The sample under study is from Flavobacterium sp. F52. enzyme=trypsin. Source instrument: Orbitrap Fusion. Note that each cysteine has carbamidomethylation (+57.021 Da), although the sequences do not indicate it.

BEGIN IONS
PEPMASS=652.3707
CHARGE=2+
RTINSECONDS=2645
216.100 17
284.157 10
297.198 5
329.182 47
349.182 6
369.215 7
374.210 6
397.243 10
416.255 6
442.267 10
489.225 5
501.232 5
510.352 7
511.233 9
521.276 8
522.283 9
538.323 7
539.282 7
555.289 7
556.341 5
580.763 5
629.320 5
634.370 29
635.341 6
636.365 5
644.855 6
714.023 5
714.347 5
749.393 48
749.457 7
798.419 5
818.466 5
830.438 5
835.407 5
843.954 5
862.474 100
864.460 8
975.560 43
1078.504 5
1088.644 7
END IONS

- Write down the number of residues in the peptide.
  Length: 11 residues.

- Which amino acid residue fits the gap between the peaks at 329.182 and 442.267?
  Delta = 113.085; match: leucine or isoleucine (L/I) (residue mass 113.084).

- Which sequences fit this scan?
  TNLILDIFAQR
Certainty: 0.99
Alternative assignments: none found

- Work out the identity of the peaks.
  216.100 b2, 329.182 b3, 374.210 y3, 442.267 b4, 521.276 y4, 538.323 b5-NH3, 634.370 y5, 749.393 y6, 862.474 y7, 975.560 y8, 1088.644 y9

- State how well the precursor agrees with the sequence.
  Calculation gives m/z 652.3721, hence an error of -2.1 ppm.

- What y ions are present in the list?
  y3, y4, y5, y6, y7, y8 and y9.

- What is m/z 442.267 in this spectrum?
  The ion observed at m/z 442.267 is b4. It represents the first 4 residues (TNLI), charge 1+.

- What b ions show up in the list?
  b2, b3 and b4.